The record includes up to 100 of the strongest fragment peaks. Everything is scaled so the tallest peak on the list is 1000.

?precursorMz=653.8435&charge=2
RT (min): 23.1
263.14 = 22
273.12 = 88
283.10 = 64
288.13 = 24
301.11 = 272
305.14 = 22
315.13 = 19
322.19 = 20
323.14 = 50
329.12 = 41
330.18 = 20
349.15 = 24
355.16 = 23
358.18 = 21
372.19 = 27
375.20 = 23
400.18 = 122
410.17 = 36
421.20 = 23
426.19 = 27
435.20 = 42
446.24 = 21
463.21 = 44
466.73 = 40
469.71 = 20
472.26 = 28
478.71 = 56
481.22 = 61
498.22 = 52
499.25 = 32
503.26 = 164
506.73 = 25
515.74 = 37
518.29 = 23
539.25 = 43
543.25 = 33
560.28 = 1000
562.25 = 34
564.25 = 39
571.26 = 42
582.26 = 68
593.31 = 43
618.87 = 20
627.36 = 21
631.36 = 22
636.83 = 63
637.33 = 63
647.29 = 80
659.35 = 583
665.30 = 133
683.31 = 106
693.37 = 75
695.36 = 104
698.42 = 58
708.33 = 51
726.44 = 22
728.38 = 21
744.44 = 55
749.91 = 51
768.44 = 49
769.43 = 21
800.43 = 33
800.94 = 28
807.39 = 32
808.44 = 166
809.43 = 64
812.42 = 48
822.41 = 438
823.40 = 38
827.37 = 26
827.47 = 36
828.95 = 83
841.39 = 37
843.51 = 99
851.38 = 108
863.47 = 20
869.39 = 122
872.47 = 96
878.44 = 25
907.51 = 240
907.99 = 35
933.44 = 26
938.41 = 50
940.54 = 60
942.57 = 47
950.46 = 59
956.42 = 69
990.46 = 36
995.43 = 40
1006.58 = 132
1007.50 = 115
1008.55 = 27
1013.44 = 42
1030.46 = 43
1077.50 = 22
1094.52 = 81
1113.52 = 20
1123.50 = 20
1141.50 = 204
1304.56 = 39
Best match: DGQVVIRPIM[+15.9949]Y - 99%
Monoisotopic mass: 1305.6751 Da
Precursor error: -2.0 ppm
Share of listed intensity explained: 21%
Bonds covered: 6 of 10
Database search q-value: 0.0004
Source protein: Dihydrolipoyllysine-residue succinyltransferase (sucB, A0A7Y4IQQ1)
Precursor neutral mass: 1305.672 Da
Specificity: one end was not made by the enzyme
Interpreted peaks: a3 273.12, b3-H2O 283.10, b3 301.11, y2 329.12, a4 372.19, b4 400.18, b5 499.25, y4 539.25, y5-CH4SO 631.36, y5 695.36, y6-CH4SO 744.44, b7 768.44, y6 808.44, y7-CH4SO 843.51, y7 907.51, y8 1006.58

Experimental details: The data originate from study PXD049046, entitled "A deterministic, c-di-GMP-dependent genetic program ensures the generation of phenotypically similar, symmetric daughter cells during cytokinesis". Sample species: Myxococcus xanthus. Proteolysis: trypsin. Note that the data were acquired on Orbitrap Exploris 480 with HCD fragmentation.